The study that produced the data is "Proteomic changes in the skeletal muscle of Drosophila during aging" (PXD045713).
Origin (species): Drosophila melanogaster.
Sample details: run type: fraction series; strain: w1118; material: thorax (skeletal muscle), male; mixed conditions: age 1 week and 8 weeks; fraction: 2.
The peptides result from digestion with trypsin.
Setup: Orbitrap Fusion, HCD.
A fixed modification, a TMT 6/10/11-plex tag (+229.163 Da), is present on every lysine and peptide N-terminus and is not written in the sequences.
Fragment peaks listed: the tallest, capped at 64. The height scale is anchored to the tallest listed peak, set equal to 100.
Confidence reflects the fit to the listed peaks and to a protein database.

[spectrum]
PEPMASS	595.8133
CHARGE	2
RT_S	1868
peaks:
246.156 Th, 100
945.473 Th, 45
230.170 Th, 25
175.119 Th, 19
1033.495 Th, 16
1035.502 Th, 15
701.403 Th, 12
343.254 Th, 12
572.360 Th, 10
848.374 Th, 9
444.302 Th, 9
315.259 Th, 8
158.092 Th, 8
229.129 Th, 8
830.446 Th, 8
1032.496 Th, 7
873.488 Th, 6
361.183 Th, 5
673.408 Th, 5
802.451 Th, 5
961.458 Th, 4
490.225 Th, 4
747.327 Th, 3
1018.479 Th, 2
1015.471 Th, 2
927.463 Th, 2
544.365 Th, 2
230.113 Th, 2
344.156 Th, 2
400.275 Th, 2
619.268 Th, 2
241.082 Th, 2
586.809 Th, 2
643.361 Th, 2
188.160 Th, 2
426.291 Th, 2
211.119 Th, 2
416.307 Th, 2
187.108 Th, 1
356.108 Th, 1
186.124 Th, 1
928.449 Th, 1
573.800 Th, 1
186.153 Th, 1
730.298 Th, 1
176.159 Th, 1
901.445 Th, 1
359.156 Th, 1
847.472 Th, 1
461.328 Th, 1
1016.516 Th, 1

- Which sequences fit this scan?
  1) LTQEEDAR, 0.99

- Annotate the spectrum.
  158.092 [y1-NH3+], 175.119 [y1+], 229.129 [y2-NH3+], 230.113 [int. TQ], 230.170 [whole tag], 246.156 [y2+], 315.259 [a1+], 343.254 [b1+], 344.156 [y3-NH3+], 359.156 [int. TQE], 361.183 [y3+], 416.307 [a2+], 426.291 [b2-H2O+], 444.302 [b2+], 490.225 [y4+], 544.365 [a3+], 572.360 [b3+], 586.809 [precursor-H2O++], 619.268 [y5+], 673.408 [a4+], 701.403 [b4+], 730.298 [y6-NH3+], 747.327 [y6+], 802.451 [a5+], 830.446 [b5+], 848.374 [y7+], 927.463 [b6-H2O+], 928.449 [b6-NH3+], 945.473 [b6+], 1016.516 [b7+]